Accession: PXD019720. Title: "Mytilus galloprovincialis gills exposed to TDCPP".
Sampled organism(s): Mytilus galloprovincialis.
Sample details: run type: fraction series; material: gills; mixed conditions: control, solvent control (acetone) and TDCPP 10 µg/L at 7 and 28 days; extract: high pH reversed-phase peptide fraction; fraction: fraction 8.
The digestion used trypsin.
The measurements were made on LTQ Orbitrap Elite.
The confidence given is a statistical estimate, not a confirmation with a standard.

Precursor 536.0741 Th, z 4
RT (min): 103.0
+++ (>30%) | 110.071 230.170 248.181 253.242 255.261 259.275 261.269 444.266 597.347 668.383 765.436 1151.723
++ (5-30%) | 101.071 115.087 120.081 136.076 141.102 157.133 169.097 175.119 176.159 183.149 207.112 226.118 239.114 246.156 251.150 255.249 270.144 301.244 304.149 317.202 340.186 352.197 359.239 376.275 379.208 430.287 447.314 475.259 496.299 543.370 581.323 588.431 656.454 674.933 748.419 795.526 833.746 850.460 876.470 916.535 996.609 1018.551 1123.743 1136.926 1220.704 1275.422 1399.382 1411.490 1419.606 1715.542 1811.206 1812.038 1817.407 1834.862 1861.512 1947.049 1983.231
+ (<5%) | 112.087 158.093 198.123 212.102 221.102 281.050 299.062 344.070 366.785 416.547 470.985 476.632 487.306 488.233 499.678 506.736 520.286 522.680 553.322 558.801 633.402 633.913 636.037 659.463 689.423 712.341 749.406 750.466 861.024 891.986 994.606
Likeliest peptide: [TMT6plex]-SIIIRPLEPQPATHLAR
Probability correct: 99%
Elemental formula: C94[13C]4H166N27[15N]O25
Precursor mass error: -0.5 ppm
Bonds covered: 11 of 16
Protein: 116 kDa U5 small nuclear ribonucleoprotein component (MGAL_10B004297, A0A8B6CI49)
Location: 920-936
Observed mass: 2140.267 Da
Explained peaks: y1 at 175.119 | y2 at 246.156 | y3 at 359.239 | y4 at 496.299 | y5 at 597.347 | y6 at 668.383 | y7 at 765.436 | b1 at 317.202 | b2 at 430.287 | b3 at 543.370 | b4 at 656.454 | y1-NH3 at 158.093 | y8-NH3 at 876.470 | b5-NH3 at 795.526 | internal PAT at 270.144 | internal PLE at 340.186 | internal THL at 352.197 | internal PATHL at 520.286 | imm. Q at 101.071 | imm. H at 110.071 | imm. R-NH3 at 112.087 | tag ion at 230.170